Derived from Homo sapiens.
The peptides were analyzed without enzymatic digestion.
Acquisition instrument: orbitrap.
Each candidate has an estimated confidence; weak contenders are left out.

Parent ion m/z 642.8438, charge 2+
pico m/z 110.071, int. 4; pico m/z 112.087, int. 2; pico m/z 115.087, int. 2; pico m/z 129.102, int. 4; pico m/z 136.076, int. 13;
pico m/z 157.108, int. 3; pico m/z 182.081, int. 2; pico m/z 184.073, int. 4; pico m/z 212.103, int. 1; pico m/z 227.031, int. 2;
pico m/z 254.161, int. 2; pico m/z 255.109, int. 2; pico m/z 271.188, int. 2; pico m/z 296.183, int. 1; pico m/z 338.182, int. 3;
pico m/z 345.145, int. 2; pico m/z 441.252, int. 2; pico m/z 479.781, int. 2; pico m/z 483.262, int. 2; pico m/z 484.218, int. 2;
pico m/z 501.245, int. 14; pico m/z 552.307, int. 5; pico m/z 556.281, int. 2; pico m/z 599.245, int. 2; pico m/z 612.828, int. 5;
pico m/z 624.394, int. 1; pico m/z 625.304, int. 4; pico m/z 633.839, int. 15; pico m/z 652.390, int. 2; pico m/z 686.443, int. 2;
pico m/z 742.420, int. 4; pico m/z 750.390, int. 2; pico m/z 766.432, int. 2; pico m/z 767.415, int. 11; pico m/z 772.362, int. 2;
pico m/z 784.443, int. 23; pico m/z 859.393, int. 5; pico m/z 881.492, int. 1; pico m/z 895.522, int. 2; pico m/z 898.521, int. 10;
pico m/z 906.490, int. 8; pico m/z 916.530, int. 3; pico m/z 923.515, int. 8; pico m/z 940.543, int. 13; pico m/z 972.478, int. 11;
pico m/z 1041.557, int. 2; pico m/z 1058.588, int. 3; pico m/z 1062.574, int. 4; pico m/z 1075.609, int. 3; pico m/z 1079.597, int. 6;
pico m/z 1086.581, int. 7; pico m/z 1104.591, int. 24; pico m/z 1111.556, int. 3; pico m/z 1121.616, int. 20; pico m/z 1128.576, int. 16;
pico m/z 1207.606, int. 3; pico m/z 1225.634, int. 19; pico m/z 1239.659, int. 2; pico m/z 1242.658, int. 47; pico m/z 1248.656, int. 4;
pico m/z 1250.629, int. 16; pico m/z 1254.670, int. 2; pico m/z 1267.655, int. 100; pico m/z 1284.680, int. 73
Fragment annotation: 112.087 = R-NH3 immonium; 136.076 = Y immonium; 182.081 = y1; 296.183 = b2-NH3; 345.145 = y2; 484.218 = y3-NH3; 501.245 = y3; 552.307 = b9++; 556.281 = y9-NH3++; 599.245 = y4-NH3; 633.839 = precursor-H2O++; 652.390 = b6-NH3; 766.432 = b7-H2O; 767.415 = b7-NH3; 772.362 = y6; 784.443 = b7; 859.393 = y7; 923.515 = b8-NH3; 940.543 = b8; 972.478 = y8; 1086.581 = b9-NH3; 1111.556 = y9-NH3; 1128.576 = y9; 1284.680 = precursor
Best match: RRISGVDRYY
Chance of being right: 0.99
Modifications: none
Molecular formula: C56H89N19O16
Calculated mass: 1283.6735 Da
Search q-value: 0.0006
Protein match: NADH dehydrogenase [ubiquinone] 1 alpha subcomplex subunit 1 (NDUFA1, O15239)
Protein positions: 52-61
Taxon: Homo sapiens
Neutral mass: 1283.673 Da